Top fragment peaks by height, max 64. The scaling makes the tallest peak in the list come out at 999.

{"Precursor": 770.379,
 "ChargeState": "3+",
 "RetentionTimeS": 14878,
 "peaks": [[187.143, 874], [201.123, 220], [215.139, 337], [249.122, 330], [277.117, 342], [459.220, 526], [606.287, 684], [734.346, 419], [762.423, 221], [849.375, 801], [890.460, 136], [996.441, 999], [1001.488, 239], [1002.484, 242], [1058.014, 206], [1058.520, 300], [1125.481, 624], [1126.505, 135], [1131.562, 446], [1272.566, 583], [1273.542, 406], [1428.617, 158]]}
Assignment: TILWNGPVGVFEFDQFGN[-17.0265]GTK [35%]
Labelled peaks: 187.14 a2 | 215.14 b2 | 249.12 int. FE-CO | 277.12 int. FE | 459.22 y5 | 606.29 y6 | 734.35 y7 | 849.38 y8 | 996.44 y9 | 1125.48 y10 | 1272.57 y11

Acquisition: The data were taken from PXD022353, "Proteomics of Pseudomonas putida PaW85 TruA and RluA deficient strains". Sample species: Pseudomonas putida KT2440. Recorded for this sample: strain: PaW85 (KT2440 isogenic); material: whole cells; genotype: truA deletion; medium: M9 glucose + casamino acids; time: mid-log phase. The sample was digested using trypsin. Instrument = LTQ Orbitrap XL.